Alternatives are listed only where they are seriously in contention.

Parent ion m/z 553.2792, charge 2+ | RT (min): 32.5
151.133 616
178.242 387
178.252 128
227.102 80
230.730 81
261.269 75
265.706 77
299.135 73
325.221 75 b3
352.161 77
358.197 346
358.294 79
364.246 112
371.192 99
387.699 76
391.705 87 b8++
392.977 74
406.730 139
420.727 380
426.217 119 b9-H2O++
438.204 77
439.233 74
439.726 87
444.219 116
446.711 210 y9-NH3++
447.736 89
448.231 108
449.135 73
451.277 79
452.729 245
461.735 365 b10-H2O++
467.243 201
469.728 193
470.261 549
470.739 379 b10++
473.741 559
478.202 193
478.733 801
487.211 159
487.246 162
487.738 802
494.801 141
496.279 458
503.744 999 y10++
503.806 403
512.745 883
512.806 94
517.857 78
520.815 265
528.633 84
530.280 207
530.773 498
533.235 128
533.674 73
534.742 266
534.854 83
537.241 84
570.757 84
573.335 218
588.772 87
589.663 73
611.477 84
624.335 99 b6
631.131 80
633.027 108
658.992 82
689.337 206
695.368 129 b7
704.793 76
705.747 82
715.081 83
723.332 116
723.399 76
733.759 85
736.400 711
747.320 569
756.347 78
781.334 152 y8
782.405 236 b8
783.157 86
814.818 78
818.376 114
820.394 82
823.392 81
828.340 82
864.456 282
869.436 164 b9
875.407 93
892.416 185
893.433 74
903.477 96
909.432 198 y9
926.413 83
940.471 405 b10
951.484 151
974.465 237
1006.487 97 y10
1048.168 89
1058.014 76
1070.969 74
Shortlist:
1. VPKSPDASSAF [confident, 99%]
Monoisotopic mass: 1104.5451 Da | Precursor mass error: -1.2 ppm | Share of listed intensity explained: 19% | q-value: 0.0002 | Organism: Homo sapiens | Order taken from the database: S4-D6
Probable second peptide in the scan: GPSGAYREGVL (2+, m/z 553.28): 299.135 -> b4 | 533.235 -> b6 | 573.335 -> y5 | 689.337 -> b7 | 736.400 -> y6 | 818.376 -> b8 | 864.456 -> y8 | 951.484 -> y9 | 974.465 -> b10

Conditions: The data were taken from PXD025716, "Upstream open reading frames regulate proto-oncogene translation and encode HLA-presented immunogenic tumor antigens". Source species: Homo sapiens. Experimental condition: material: CD34-enriched hematopoietic progenitor cells from mobilized blood; clinical group: benign (no hematological malignancy); extract: HLA class I peptides (W6/32 immunoaffinity); method: nano-LC-MS/MS, Orbitrap Fusion Lumos, CID, positive. The experiment did not involve protease digestion of the sample. The method of fragmentation was CID.